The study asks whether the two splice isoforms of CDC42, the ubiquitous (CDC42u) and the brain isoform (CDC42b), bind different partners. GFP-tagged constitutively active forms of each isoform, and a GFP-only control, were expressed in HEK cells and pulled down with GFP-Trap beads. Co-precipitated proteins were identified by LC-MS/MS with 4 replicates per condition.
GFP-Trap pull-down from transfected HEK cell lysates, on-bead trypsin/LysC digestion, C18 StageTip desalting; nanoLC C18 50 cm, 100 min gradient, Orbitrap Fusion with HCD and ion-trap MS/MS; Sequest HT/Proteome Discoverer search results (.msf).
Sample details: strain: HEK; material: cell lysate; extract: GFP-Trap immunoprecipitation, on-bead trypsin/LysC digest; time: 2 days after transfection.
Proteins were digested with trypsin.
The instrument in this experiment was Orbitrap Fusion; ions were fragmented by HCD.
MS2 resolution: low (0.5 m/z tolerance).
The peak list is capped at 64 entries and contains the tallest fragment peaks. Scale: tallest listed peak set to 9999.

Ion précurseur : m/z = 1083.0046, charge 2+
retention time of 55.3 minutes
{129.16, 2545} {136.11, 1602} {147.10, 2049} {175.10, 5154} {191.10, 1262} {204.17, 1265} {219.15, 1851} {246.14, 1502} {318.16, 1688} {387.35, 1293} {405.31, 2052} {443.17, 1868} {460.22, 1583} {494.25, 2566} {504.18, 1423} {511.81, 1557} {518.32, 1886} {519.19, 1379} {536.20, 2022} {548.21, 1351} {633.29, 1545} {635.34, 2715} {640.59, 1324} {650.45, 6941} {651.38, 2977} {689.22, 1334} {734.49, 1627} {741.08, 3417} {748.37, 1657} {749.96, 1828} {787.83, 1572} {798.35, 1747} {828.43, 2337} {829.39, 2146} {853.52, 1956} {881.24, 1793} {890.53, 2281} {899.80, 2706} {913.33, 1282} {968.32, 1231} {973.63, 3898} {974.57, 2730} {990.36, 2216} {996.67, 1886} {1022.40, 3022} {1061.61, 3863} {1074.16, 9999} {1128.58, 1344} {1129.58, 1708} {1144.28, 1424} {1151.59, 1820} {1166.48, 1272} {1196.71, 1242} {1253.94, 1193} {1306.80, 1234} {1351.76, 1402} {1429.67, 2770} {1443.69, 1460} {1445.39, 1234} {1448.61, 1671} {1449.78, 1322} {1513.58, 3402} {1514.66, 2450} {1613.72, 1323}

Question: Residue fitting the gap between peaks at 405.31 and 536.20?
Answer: Taking the difference yields 130.89, in agreement with methionine (M), residue mass 131.04.

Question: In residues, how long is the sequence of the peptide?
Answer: Its length is 19 residues.

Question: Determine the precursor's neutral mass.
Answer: 2163.995 Da; that is (m/z − 1.00728) times 2.

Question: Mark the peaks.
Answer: 175.10 y1, 246.14 y2, 494.25 y4, 650.45 y5, 1022.40 y9, 511.81 y9++, 1151.59 y10, 219.15 b2, 318.16 b3, 405.31 b4, 536.20 b5, 635.34 b6, 798.35 b7, 633.29 y5-NH3, 748.37 y6-NH3, 518.32 b5-H2O, 191.10 a2, 1074.16 p-H2O++, 136.11 Y immonium, 651.38 y5 iso1

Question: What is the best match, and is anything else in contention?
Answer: AFVSMVYSEEGAEDRTFAR
P(correct): 99%

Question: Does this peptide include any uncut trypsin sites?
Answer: The enzyme failed to cut after R15, giving a count of 1.

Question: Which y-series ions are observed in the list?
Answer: y1, y2, y4, y5, y9 and y10.

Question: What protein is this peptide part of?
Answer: Structural maintenance of chromosomes protein 1A (SMC1A, Q14683), residues 78 to 96.

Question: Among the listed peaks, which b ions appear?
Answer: b2, b3, b4, b5, b6 and b7.